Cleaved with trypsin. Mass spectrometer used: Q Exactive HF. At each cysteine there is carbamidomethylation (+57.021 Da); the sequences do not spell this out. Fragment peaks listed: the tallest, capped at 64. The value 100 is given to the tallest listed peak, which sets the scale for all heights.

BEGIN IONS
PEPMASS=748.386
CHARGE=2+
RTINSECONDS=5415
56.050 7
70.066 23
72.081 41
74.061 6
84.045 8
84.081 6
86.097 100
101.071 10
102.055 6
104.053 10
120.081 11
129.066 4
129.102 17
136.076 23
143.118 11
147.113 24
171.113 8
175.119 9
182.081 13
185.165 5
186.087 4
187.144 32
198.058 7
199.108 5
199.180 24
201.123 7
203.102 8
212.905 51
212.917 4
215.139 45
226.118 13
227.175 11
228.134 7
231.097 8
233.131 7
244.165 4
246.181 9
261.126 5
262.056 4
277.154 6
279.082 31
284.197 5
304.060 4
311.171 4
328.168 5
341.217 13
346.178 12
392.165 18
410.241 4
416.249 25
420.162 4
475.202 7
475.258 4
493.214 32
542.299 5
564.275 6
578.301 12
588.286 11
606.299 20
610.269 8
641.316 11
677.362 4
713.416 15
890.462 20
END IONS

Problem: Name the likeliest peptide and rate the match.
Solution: TLMM[Oxidation]LPTDM[Oxidation]ALVK
Reliability: very strong

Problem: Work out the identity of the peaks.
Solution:
y1 147.113
y2 246.181
y8 890.462
y11 2+ 641.316
b2 215.139
b3 346.178
b4 493.214
b5 606.299
y1-H2O 129.102
b3-H2O 328.168
b4-H2O 475.202
b5-CH4SO 542.299
b5-H2O 588.286
a1 74.061
a2 187.144
a5 578.301
internal-PT-CO 171.113
internal-PT 199.108
internal-M[Oxidation]L-CO 233.131
internal-M[Oxidation]L 261.126
internal-MM[Oxidation] 279.082
internal-LMM[Oxidation] 392.165
imm. P 70.066
imm. V 72.081
imm. K-NH3 84.081
imm. L/I 86.097
imm. M 104.053
Probable co-eluting peptide: IIGGINTIPSIPATK, 2+, precursor 747.95. Ions: b2 227.175, b3 284.197, b4 341.217, y4 416.249, y7 713.416